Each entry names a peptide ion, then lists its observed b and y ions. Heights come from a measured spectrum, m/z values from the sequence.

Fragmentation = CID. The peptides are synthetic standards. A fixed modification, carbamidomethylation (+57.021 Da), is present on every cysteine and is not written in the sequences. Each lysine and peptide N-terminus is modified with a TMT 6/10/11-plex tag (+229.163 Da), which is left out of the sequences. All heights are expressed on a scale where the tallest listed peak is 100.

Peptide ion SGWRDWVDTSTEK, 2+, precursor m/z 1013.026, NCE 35
```
    376.276/14 = y(1)
    505.318/6 = y(2)
    560.303/1 = b(3)
    606.366/6 = y(3)
    616.307/2 = b(8)^2+
    693.398/5 = y(4)
    716.404/11 = b(4)
    733.378/2 = y(10)^2+
    760.870/2 = b(11)^2+
    794.446/100 = y(5)
    825.391/6 = b(12)^2+
    826.418/3 = y(11)^2+
    831.431/39 = b(5)
    854.928/2 = y(12)^2+
    909.473/12 = y(6)
    1017.510/2 = b(6)
    1116.579/7 = b(7)
    1194.620/38 = y(8)
    1231.606/94 = b(8)
    1309.647/11 = y(9)
    1332.653/1 = b(9)
    1419.685/1 = b(10)
    1649.776/10 = b(12)
    1651.828/2 = y(11)
    1708.849/1 = y(12)
```

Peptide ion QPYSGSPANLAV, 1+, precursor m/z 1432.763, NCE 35
```
    455.282/1 = b(2)
    584.340/9 = y(6)
    618.345/11 = b(3)
    705.377/16 = b(4)
    728.394/2 = y(8)
    762.398/15 = b(5)
    815.426/2 = y(9)
    849.430/70 = b(6)
    946.483/2 = b(7)
    1017.520/19 = b(8)
    1075.542/97 = y(11)
    1131.563/55 = b(9)
    1244.647/95 = b(10)
    1315.684/100 = b(11)
```

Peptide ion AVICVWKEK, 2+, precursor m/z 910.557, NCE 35
```
    301.207/25 = b(1)
    376.276/54 = y(1)
    400.276/61 = b(2)
    505.318/17 = y(2)
    513.360/45 = b(3)
    524.831/6 = y(4)^2+
    574.366/5 = y(5)^2+
    654.381/16 = y(6)^2+
    658.402/29 = b(7)^2+
    673.390/58 = b(4)
    710.923/24 = y(7)^2+
    722.923/34 = b(8)^2+
    760.457/60 = y(8)^2+
    772.459/36 = b(5)
    862.576/34 = y(3)
    958.538/27 = b(6)
    1048.656/100 = y(4)
    1147.724/55 = y(5)
    1307.755/77 = y(6)
    1315.796/35 = b(7)
    1420.839/66 = y(7)
    1444.839/41 = b(8)
    1519.907/50 = y(8)
```

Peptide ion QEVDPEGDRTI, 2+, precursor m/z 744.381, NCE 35
```
    358.229/9 = b(1)
    389.251/25 = y(3)
    487.271/19 = b(2)
    561.299/27 = y(5)
    586.340/14 = b(3)
    628.309/11 = b(9)^2+
    678.833/2 = b(10)^2+
    701.367/100 = b(4)
    787.394/81 = y(7)
    902.421/4 = y(8)
    927.462/20 = b(6)
    984.484/2 = b(7)
    1001.490/7 = y(9)
    1099.510/20 = b(8)
    1130.532/5 = y(10)
```